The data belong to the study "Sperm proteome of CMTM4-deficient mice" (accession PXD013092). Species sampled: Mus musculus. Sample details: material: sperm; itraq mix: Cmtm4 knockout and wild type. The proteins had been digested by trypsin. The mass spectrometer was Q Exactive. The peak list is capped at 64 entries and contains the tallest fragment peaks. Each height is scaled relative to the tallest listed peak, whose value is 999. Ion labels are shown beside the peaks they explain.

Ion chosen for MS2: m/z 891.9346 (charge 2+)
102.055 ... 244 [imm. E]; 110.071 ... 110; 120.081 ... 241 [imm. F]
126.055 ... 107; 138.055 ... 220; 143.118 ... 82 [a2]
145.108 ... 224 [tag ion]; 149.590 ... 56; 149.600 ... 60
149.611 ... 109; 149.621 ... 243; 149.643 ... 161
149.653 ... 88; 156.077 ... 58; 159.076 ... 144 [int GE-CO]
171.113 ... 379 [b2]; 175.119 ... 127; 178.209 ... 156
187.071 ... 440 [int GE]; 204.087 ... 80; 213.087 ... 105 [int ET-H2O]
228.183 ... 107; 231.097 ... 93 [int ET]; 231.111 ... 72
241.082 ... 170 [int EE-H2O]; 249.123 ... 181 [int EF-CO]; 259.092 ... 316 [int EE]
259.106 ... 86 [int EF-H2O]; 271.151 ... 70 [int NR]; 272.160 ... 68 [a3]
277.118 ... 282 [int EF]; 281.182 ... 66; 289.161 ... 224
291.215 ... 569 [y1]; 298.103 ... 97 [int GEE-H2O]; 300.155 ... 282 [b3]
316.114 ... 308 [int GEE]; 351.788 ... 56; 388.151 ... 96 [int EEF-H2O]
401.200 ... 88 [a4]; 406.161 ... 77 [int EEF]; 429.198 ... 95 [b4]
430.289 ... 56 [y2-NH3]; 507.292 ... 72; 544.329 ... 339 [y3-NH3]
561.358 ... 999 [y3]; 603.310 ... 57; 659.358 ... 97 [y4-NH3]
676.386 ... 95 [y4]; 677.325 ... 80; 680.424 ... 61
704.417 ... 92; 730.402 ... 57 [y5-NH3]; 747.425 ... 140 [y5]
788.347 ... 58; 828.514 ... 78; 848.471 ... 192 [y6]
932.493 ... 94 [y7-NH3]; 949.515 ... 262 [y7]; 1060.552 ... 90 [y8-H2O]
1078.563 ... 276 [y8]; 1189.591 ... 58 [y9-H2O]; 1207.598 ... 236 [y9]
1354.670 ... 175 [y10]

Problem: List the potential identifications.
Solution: LGEEFEETTADNRK(+144.10)
Reliability: confident, 99%